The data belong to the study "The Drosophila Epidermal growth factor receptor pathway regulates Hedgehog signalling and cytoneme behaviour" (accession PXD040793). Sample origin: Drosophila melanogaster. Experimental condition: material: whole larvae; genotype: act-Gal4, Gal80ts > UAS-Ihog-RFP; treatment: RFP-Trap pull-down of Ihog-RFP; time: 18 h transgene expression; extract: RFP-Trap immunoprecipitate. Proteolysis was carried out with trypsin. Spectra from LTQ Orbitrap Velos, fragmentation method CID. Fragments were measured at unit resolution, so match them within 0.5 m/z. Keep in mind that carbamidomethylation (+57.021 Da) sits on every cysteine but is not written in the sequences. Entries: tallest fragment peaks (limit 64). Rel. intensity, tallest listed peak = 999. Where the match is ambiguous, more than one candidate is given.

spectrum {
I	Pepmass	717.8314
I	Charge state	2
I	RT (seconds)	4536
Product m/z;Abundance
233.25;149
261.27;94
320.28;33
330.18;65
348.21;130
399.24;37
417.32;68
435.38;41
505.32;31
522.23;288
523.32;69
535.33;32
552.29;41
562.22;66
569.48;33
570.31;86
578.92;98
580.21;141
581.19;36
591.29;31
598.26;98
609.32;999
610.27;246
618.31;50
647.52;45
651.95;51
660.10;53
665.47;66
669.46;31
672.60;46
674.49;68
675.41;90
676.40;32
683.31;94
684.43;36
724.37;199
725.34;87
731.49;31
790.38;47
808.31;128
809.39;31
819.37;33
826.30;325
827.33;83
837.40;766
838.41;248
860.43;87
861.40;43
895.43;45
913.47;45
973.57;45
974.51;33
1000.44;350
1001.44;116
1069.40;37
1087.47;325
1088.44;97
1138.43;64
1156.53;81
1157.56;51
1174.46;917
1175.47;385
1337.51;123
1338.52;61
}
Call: PYSSYLDSPSYR - 0.99
PTMs: none | Elemental formula: C65H91N15O22 | Bonds covered: 8 of 11 | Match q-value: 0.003 | Source protein: Mf5 protein (Mf, Q9VFC7) | Residues: 46-57 | Residues the ladder does not order: P9-R12
Peak identities:
- a2+, 233.25
- b2+, 261.27
- b3-H2O+, 330.18
- b3+, 348.21
- y4-NH3+, 505.32
- y4+, 522.23
- y4+ isotope, 523.32
- a5+, 570.31
- y10-H2O++, 578.92
- b5-H2O+, 580.21
- y5-H2O+, 591.29
- b5+, 598.26
- y5+, 609.32
- y5+ isotope, 610.27
- y11++, 669.46
- a6+, 683.31
- y6+, 724.37
- y6+ isotope, 725.34
- b7-H2O+, 808.31
- b7-H2O+ isotope, 809.39
- y7-H2O+, 819.37
- b7+, 826.30
- b7+ isotope, 827.33
- y7+, 837.40
- y7+ isotope, 838.41
- b8-H2O+, 895.43
- b8+, 913.47
- y8+, 1000.44
- y8+ isotope, 1001.44
- y9+, 1087.47
- y9+ isotope, 1088.44
- y10-H2O+, 1156.53
- y10+, 1174.46
- y10+ isotope, 1175.47
- y11+, 1337.51
- y11+ isotope, 1338.52